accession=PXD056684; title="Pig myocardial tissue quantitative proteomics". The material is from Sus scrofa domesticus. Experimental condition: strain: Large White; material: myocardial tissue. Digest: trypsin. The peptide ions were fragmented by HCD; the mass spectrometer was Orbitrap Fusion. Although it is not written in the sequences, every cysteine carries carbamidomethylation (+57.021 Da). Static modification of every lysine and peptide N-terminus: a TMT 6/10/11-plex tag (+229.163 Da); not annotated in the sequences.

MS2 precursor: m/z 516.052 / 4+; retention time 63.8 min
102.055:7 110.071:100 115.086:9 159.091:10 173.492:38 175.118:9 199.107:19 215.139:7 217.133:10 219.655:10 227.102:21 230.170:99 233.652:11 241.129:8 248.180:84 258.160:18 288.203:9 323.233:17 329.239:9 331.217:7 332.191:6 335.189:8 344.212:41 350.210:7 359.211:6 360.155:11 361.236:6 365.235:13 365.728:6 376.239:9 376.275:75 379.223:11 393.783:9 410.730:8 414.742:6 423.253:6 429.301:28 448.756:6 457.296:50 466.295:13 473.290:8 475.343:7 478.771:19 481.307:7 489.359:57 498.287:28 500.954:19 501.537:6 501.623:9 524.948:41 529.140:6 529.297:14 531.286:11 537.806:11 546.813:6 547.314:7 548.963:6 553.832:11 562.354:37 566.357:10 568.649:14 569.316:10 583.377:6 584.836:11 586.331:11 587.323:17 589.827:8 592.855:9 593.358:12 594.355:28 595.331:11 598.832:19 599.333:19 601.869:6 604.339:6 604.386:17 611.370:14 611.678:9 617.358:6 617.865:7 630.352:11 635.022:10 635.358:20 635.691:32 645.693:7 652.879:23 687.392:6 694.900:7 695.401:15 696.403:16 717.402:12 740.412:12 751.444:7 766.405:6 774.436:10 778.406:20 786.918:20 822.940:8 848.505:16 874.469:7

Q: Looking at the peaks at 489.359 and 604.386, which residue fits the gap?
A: A residue mass of 115.027, that of aspartate (D), matches the observed gap of 115.027.

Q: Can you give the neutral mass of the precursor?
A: The m/z less the proton mass (1.00728), all multiplied by 4, is 2060.179 Da.

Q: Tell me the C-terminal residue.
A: Lysine, i.e. K.

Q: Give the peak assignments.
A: 376.275 [y1 +K], 489.359 [y2 +L], 604.386 [y3 +D], 848.505 [y5 +PF], 617.358 [y8^2+ +QTR], 652.879 [y9^2+ +A], 717.402 [y10^2+ +E], 359.211 [b1 +E], 258.160 [b2^2+ +R], 379.223 [b4^2+ +LE], 414.742 [b5^2+ +A], 478.771 [b6^2+ +Q], 529.297 [b7^2+ +T], 786.918 [b11^2+], 524.948 [b11^3+], 498.287 [b2-17], 611.370 [b3-17], 740.412 [b4-17], 598.832 [b8-17^2+], 778.406 [b11-17^2+], 331.217 [a1], 360.155 [internal PFD], 102.055 [imm E], 230.170 [intact tag], 599.333 [b8-17^2+ 13C]

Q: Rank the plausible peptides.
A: ERLEAQTRPFDLK [99%]